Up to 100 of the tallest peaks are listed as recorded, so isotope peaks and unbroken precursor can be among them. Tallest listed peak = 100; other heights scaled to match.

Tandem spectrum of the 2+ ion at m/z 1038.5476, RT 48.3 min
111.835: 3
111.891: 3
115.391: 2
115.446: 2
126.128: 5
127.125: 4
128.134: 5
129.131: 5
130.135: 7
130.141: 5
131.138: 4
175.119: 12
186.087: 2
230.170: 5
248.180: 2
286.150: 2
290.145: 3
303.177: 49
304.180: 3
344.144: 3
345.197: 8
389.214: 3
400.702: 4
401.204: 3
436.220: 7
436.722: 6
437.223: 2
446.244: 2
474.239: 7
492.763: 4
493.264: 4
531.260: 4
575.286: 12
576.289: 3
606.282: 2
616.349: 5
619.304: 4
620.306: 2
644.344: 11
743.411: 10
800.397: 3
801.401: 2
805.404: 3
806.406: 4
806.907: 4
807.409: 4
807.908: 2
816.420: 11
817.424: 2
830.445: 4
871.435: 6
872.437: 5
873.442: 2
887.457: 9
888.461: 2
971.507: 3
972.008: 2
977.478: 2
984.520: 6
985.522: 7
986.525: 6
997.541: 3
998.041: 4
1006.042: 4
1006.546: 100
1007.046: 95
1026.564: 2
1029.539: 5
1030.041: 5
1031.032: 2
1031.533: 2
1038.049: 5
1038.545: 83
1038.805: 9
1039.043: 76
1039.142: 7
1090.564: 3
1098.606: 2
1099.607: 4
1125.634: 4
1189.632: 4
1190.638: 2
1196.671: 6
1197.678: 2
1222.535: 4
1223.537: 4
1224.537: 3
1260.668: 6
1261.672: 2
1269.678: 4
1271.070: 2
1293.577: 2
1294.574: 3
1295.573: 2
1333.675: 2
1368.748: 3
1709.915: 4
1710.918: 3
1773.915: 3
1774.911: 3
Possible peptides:
1. [TMT6plex]-DEGIVSM[Oxidation]LVAPLSTDQR - firm, 99%
PTMs: a TMT 6/10/11-plex tag on the N-terminus and oxidation on M7
Molecular formula: C85[13C]4H151N22[15N]O31S
Monoisotopic mass: 2075.0772 Da
Precursor error: +1.7 ppm
Intensity explained: 76%
Bonds covered: 13 of 16
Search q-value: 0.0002
Protein match: GAF domain-containing protein (DQK91_11215, A0A6P1ZK94)
Taxon: Oceanidesulfovibrio marinus
Residues whose order the peaks leave open: P11-L12, S13-D15
Annotated peaks:
tag reporter	126.128
tag reporter	127.125
tag reporter	128.134
tag reporter	129.131
tag reporter	130.135
tag reporter	130.141
tag reporter	131.138
y1	175.119
whole tag	230.170
y2-NH3	286.150
y2	303.177
y2 M+1	304.180
b1	345.197
a2	446.244
b2	474.239
b3	531.260
y5	606.282
a4	616.349
b4	644.344
b5	743.411
y7	816.420
y7 M+1	817.424
b6	830.445
y8	887.457
y8 M+1	888.461
b7	977.478
p-CH4SO(2+)	1006.546
p-CH4SO(2+) M+1	1007.046
b8-CH4SO	1026.564
p-H2O(2+)	1029.539
p-H2O(2+) M+1	1030.041
p(2+)	1038.545
p(2+) M+1	1039.043
b8	1090.564
y10	1099.607
b9-CH4SO	1125.634
b9	1189.632
b9 M+1	1190.638
b10-CH4SO	1196.671
b10-CH4SO M+1	1197.678
b10	1260.668
b10 M+1	1261.672
y12-CH4SO	1269.678
y12	1333.675
y13-CH4SO	1368.748
b15-CH4SO	1709.915
b15-CH4SO M+1	1710.918
b15	1773.915
b15 M+1	1774.911

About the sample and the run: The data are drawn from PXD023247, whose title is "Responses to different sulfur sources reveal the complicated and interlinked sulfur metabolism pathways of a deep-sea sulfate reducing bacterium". Species: Oceanidesulfovibrio marinus. The sample: run type: fraction series; strain: CS1; material: cells. Protease used: trypsin. How were the spectra acquired? On Q Exactive Plus, using HCD.